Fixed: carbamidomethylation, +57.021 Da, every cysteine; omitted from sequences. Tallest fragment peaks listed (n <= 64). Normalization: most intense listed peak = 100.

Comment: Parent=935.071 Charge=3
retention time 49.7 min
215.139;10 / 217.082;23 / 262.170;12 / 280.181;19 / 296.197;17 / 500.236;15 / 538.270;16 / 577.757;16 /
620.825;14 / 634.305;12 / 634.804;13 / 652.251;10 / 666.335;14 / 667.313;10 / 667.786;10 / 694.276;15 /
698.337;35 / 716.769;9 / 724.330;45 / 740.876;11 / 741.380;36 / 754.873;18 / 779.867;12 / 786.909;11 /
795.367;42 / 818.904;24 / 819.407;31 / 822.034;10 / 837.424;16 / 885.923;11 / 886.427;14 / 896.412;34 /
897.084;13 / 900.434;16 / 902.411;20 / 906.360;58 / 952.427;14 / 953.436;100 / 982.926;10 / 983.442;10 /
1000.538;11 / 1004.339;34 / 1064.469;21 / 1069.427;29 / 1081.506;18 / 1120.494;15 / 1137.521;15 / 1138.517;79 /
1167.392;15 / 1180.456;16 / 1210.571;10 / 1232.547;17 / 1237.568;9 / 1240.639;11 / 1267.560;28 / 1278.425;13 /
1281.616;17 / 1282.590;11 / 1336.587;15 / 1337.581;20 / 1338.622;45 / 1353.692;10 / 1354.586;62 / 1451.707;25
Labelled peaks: {"280.181": "y2", "1004.339": "y8", "1167.392": "y9", "741.380": "b7", "1281.616": "b12", "698.337": "b13^2", "754.873": "b14^2", "818.904": "b15^2", "900.434": "b16^2", "262.170": "y2-H2O", "694.276": "y6-H3PO4", "906.360": "y8-H3PO4", "1069.427": "y9-H3PO4", "1278.425": "y10-NH3", "982.926": "y17-H3PO4^2", "1232.547": "y21-H3PO4^2", "902.411": "precursor-H3PO4^3", "500.236": "int PQHH", "819.407": "b15^2 isotope"}
Interpretation: AGIPQHHPPM(ox)AQNLQYPDDS(ph)DDEK(+4) (very likely, 90%)
Chemical formula: C115H168[2H]4N33O45PS
Monoisotopic mass: 2802.1894 Da
Bonds covered: 7 of 23
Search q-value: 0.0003
Protein's organism: Homo sapiens
Neutral mass: 2802.191 Da

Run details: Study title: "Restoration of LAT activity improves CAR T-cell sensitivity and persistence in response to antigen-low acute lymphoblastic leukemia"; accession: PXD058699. Source organism: Homo sapiens. Recorded for this sample: strain: Jurkat (CD22BBz CAR clone) co-incubated with NALM6; material: cells; time: 15 min co-incubation; extract: phosphopeptides (TiO2 and Fe-NTA enrichment); fraction: high pH fraction 5. Cleaved with trypsin. Instrument: Q Exactive HF-X; fragmentation: HCD.